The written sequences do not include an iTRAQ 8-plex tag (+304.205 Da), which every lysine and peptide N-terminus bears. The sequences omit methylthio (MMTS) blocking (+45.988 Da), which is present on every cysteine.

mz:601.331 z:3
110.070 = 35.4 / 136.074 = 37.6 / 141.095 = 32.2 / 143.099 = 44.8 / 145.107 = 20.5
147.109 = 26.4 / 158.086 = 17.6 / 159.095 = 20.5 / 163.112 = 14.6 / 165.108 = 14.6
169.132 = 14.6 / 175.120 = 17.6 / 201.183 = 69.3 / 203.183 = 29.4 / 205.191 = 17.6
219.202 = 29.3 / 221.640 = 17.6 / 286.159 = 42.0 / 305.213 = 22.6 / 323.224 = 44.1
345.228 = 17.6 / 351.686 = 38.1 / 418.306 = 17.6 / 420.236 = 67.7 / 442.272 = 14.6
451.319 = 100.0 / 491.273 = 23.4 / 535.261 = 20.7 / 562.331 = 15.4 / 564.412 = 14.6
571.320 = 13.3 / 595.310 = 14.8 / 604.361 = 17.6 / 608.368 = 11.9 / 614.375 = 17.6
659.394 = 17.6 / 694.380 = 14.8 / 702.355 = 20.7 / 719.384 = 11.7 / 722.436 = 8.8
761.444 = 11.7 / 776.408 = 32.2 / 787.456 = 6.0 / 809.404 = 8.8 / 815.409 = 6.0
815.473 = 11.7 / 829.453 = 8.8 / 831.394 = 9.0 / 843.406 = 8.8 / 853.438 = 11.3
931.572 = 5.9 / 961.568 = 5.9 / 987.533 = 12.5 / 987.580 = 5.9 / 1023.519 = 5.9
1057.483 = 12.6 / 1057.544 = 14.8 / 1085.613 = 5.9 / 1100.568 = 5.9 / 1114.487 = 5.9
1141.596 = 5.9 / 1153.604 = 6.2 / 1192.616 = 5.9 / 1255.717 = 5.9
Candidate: HEMLPEFYK
How sure: very strong, 99%
PTMs: only the fixed ones
Protein: Cullin-associated NEDD8-dissociated protein 1 (CAND1, Q86VP6)
Protein's organism: Homo sapiens
Order taken from the database: P5-E6
Peak assignments:
451.319: y(1)
286.159: b(2)^2
351.686: b(3)^2
136.074: imm Y
110.070: imm H
305.213: intact tag
702.355: b(3)
221.640: b(1)^2
614.375: y(2)
442.272: b(1)
571.320: b(2)
987.533: y(5)
761.444: y(3)
1023.519: b(6)-H2O

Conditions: The biological source of the sample is Homo sapiens. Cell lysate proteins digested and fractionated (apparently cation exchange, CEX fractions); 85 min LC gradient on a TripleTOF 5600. Sample details: strain: Calu-3; material: cells. Proteolytic enzyme: trypsin. The peptides were measured on TripleTOF 5600.